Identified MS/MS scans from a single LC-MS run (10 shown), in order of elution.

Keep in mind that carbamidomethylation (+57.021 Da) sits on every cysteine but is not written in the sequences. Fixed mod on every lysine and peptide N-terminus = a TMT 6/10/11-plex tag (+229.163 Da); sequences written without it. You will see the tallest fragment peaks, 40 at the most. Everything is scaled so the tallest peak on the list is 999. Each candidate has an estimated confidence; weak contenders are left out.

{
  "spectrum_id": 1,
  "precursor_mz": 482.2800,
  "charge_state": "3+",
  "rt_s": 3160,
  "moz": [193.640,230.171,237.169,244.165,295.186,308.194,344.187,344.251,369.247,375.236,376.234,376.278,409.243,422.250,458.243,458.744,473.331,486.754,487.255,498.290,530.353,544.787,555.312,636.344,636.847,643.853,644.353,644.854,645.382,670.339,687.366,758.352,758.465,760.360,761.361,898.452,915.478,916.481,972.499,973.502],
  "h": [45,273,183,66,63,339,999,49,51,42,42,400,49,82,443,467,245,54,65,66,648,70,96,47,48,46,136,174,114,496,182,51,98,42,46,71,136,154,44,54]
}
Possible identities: {"REGDIDGPK": "near certain, 99%"}
Theoretical neutral mass: 1443.8087 Da
Precursor error: +6.5 ppm
Share of listed intensity explained: 79%
Ions assigned: 344.187 b4++; 530.353 y3; 670.339 b4-NH3; 458.744 b6++ M+1; 458.243 b6++; 376.278 y1; 230.171 intact tag; 473.331 y2; 237.169 y2++; 687.366 b4; 916.481 b6 M+1; 915.478 b6; 645.382 y4; 758.465 y5; 555.312 b3-NH3; 898.452 b6-NH3; 498.290 b2-NH3; 487.255 b7++ M+1; 486.754 b7++; 973.502 b7 M+1; 193.640 b1++; 972.499 b7

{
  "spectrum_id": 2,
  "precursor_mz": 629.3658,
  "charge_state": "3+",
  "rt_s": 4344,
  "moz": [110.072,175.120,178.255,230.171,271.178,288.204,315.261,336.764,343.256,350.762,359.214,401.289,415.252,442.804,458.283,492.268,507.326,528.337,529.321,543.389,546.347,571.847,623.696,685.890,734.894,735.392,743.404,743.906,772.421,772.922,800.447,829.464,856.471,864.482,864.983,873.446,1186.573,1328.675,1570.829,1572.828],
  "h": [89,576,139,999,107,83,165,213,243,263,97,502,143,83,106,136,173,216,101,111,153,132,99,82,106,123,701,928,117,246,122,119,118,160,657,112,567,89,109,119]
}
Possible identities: {"LKPSEENNDILR": "near certain, 99%"}
Theoretical neutral mass: 1885.0675 Da
Precursor error: +4.3 ppm
Share of listed intensity explained: 66%
Ions assigned: 230.171 intact tag; 743.906 b9++ M+1; 743.404 b9++; 175.120 y1; 1186.573 y10; 401.289 y3; 350.762 b2++; 343.256 b1; 507.326 b5++; 315.261 a1; 571.847 b6++; 735.392 b9-NH3++ M+1; 772.421 y11++; 873.446 y7; 271.178 y2-NH3; 734.894 b9-NH3++; 623.696 precursor-NH3+++; 442.804 b4++; 288.204 y2; 685.890 b8++

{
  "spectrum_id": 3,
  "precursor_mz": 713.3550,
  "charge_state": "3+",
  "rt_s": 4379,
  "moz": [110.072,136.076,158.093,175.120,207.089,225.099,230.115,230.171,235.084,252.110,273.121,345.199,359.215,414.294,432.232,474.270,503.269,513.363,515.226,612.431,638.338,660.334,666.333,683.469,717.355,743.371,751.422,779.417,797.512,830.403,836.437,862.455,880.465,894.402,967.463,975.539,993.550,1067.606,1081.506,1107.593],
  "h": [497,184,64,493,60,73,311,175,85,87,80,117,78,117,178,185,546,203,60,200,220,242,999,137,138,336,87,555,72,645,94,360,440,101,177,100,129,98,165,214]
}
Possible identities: {"DSAYLTLNHSM[+15.9949]GEALDR": "near certain, 99%"}
Theoretical neutral mass: 2137.0313 Da
Precursor error: +5.6 ppm
Share of listed intensity explained: 82%
Ions assigned: 666.333 b4; 830.403 y8-CH4SO; 779.417 b5; 503.269 b3; 110.072 Imm-H; 175.120 y1; 880.465 b6; 862.455 b6-H2O; 743.371 y7-CH4SO; 660.334 y6; 638.338 a4; 1107.593 b8; 474.270 y4; 136.076 Imm-Y; 432.232 b2; 967.463 y9-CH4SO; 230.171 intact tag; 1081.506 y10-CH4SO; 993.550 b7; 345.199 b1; 894.402 y8; 975.539 b7-H2O; 252.110 int. NH; 751.422 a5; 273.121 y2-NH3; 225.099 int. HS; 158.093 y1-NH3; 207.089 int. HS-H2O

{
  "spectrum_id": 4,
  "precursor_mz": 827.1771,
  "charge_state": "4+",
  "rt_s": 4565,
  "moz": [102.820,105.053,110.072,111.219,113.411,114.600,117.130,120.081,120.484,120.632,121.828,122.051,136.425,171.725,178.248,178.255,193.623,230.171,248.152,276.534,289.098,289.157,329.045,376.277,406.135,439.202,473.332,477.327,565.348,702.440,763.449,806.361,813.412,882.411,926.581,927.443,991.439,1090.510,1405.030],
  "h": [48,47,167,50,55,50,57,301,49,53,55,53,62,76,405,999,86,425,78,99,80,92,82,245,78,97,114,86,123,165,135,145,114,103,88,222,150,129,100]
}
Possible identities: {"AM[+15.9949]EDNANVPEEAFHYEGPKPQTK": "very likely, 90%"}
Theoretical neutral mass: 3304.6643 Da
Precursor error: +4.5 ppm
Share of listed intensity explained: 37%
Ions assigned: 230.171 intact tag; 120.081 Imm-F; 376.277 y1; 927.443 b7-CH4SO; 110.072 Imm-H; 702.440 y4; 991.439 b7; 806.361 b5; 1090.510 b8; 477.327 y2

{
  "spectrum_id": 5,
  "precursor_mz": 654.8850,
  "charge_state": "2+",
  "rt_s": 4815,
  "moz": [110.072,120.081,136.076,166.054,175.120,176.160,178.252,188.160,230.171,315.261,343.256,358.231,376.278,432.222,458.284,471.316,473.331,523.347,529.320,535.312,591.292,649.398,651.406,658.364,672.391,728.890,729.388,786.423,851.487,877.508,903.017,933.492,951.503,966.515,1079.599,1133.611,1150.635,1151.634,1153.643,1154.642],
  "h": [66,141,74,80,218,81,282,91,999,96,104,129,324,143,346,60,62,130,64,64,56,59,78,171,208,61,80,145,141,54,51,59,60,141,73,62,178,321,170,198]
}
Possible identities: {"LDAEQFK": "near certain, 99%"}
Theoretical neutral mass: 1307.7491 Da
Precursor error: +4.8 ppm
Share of listed intensity explained: 50%
Ions assigned: 230.171 intact tag; 458.284 b2; 376.278 y1; 658.364 b4; 786.423 b5; 851.487 y5; 120.081 Imm-F; 966.515 y6; 523.347 y2; 343.256 b1; 315.261 a1; 651.406 y3; 529.320 b3; 933.492 b6

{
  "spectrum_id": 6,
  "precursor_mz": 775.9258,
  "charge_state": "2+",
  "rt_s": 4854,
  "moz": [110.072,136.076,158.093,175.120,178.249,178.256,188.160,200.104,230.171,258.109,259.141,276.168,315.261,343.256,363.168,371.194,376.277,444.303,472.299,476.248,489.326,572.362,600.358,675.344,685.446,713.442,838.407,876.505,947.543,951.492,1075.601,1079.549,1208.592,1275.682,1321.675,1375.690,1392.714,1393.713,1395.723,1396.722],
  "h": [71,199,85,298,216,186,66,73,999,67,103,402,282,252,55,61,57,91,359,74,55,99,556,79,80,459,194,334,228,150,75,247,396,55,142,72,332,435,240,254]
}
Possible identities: {"IEQIYAQAETR": "near certain, 99%"}
Theoretical neutral mass: 1549.8303 Da
Precursor error: +4.3 ppm
Share of listed intensity explained: 75%
Ions assigned: 230.171 intact tag; 600.358 b3; 713.442 b4; 276.168 y2; 1208.592 y10; 472.299 b2; 876.505 b5; 175.120 y1; 315.261 a1; 343.256 b1; 1079.549 y9; 947.543 b6; 136.076 Imm-Y; 838.407 y7; 951.492 y8; 259.141 y2-NH3; 572.362 a3; 444.303 a2; 158.093 y1-NH3; 685.446 a4; 675.344 y6; 1075.601 b7; 476.248 y4; 200.104 int. AQ; 258.109 int. EQ; 371.194 int. EQI; 363.168 int. YAQ; 1275.682 b9

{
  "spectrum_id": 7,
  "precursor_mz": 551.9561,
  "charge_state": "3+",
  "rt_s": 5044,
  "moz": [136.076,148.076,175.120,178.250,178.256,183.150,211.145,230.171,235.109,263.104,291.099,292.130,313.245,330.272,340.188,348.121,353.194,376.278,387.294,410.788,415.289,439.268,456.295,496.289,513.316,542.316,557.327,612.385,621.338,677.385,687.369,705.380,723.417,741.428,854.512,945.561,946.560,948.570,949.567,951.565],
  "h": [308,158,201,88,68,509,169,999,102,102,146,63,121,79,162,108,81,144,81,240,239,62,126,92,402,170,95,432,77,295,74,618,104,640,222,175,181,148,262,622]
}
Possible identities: {"AQAGM[+15.9949]TDIVEAFR": "very likely, 90%"}
Theoretical neutral mass: 1652.8395 Da
Precursor error: +4.2 ppm
Share of listed intensity explained: 15%
Ions assigned: 230.171 intact tag; 175.120 y1; 557.327 b4; 621.338 y5

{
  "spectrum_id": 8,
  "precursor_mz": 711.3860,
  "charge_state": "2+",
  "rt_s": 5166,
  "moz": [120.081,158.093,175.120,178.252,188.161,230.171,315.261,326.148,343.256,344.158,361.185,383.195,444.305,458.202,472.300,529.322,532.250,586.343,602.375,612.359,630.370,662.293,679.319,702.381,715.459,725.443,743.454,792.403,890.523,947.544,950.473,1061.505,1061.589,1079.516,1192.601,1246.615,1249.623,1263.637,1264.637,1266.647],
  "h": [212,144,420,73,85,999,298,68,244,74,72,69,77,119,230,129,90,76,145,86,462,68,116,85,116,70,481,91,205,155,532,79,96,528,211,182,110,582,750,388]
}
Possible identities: {"IEGTLFGNGER": "near certain, 99%"}
Theoretical neutral mass: 1420.7513 Da
Precursor error: +4.3 ppm
Share of listed intensity explained: 71%
Ions assigned: 230.171 intact tag; 950.473 y9; 1079.516 y10; 743.454 b5; 630.370 b4; 175.120 y1; 315.261 a1; 343.256 b1; 472.300 b2; 120.081 Imm-F; 890.523 b6; 947.544 b7; 602.375 a4; 158.093 y1-NH3; 529.322 b3; 458.202 y4-NH3; 679.319 y6; 715.459 a5; 1061.589 b8; 792.403 y7; 532.250 y5; 612.359 b4-H2O; 702.381 precursor-H2O++; 1061.505 y10-H2O; 444.305 a2; 344.158 y3-NH3; 361.185 y3; 725.443 b5-H2O; 662.293 y6-NH3

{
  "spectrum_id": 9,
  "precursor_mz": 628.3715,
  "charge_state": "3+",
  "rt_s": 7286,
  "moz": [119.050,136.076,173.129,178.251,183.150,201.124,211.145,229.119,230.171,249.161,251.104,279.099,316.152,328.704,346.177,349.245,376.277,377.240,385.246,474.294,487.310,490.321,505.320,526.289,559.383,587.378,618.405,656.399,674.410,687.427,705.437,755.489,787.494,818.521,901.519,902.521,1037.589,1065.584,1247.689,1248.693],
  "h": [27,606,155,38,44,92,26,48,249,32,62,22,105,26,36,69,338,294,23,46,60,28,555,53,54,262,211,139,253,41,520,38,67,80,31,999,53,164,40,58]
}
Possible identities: {"FPISLDYLSLEK": "near certain, 99%"}
Theoretical neutral mass: 1882.0857 Da
Precursor error: +3.7 ppm
Share of listed intensity explained: 95%
Ions assigned: 902.521 b6; 136.076 Imm-Y; 505.320 y2; 705.437 y4; 376.277 y1; 377.240 b1; 587.378 b3; 674.410 b4; 230.171 intact tag; 618.405 y3; 1065.584 b7; 173.129 int. IS-CO; 656.399 b4-H2O; 316.152 int. SLD; 201.124 int. IS; 818.521 y5; 349.245 a1; 787.494 b5; 251.104 int. DY-CO; 487.310 y2-H2O; 1248.693 b9-H2O M+1; 559.383 a3; 1037.589 a7; 526.289 int. PISLD; 229.119 int. LD; 474.294 b2; 183.150 int. PI-CO; 687.427 y4-H2O; 1247.689 b9-H2O; 211.145 int. PI; 279.099 int. DY

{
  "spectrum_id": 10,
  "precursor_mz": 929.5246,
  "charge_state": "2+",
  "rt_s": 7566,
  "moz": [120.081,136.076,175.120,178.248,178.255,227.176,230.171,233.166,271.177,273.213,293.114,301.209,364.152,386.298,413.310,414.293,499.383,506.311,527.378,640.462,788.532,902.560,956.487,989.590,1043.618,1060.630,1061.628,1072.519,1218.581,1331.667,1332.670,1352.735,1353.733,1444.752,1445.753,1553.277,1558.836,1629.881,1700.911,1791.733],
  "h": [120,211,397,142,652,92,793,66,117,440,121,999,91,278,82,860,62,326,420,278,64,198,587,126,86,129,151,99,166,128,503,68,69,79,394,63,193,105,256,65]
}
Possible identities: {"AIILFDSAYEAFIR": "near certain, 99%"}
Theoretical neutral mass: 1857.0239 Da
Precursor error: +5.8 ppm
Share of listed intensity explained: 73%
Ions assigned: 301.209 b1; 414.293 b2; 230.171 intact tag; 956.487 y8; 273.213 a1; 527.378 b3; 175.120 y1; 506.311 y4; 386.298 a2; 640.462 b4; 136.076 Imm-Y; 902.560 b6; 1218.581 y10; 1061.628 b8 M+1; 1060.630 b8; 1331.667 y11; 989.590 b7; 293.114 int. YE; 120.081 Imm-F; 271.177 y2-NH3; 227.176 int. II; 364.152 int. AYE; 1444.752 y12; 1353.733 b10 M+1; 1352.735 b10; 499.383 a3

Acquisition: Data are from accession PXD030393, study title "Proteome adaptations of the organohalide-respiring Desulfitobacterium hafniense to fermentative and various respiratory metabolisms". Source organism: Desulfitobacterium hafniense DCB-2. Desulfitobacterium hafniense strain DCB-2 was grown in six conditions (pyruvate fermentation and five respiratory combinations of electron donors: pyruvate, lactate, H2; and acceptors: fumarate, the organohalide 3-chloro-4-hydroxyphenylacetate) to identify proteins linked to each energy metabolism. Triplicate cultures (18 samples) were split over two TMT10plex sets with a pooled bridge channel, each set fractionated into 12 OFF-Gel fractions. Experimental condition: strain: DCB-2; material: cells; extract: OFF-Gel peptide fraction; fraction: 02. enzyme=trypsin. The instrument was Orbitrap Fusion Lumos, and the fragmentation method was HCD.